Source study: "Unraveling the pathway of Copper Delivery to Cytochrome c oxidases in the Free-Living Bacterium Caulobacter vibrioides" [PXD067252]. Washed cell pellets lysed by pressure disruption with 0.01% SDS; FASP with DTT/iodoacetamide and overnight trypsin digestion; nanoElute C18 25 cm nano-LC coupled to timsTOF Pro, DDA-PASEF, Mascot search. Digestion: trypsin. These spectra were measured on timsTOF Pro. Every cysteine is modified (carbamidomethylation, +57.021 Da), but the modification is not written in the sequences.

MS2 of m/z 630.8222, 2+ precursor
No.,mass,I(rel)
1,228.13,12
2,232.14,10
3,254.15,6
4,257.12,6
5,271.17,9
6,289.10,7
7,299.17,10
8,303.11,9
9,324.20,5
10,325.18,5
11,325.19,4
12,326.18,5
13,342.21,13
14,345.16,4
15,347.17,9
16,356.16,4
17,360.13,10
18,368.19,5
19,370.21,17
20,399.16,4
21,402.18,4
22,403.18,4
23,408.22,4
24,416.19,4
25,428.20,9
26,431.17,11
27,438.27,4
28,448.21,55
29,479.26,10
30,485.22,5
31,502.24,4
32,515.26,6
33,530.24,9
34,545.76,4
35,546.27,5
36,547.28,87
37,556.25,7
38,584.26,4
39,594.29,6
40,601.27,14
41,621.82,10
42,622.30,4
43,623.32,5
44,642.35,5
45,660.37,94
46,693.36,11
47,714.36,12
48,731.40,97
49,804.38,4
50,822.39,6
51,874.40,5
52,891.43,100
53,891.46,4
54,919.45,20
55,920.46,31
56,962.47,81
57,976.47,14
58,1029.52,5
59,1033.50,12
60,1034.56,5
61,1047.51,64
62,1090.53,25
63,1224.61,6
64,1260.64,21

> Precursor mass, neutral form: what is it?
M = (m/z − 1.00728) × 2 = 1259.630 Da.

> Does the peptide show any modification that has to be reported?
Modifications to report: none.

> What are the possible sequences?
GLGAACALVTDGR (0.99)

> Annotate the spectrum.
228.13 b3
232.14 y2
271.17 a4
299.17 b4
342.21 a5
345.16 int CAL
347.17 y3
360.13 int GAAC
370.21 b5
416.19 int ACAL
448.21 y4
502.24 a6
530.24 b6
545.76 y11(2+)
547.28 y5
601.27 b7
621.82 precursor-H2O(2+)
642.35 y6-H2O
660.37 y6
714.36 b8
731.40 y7
874.40 y8-NH3
891.43 y8
962.47 y9
1029.52 b11
1033.50 y10
1090.53 y11
1260.64 precursor

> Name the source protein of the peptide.
Dihydroxy-acid dehydratase (ilvD, B8H367), residues 503 to 515.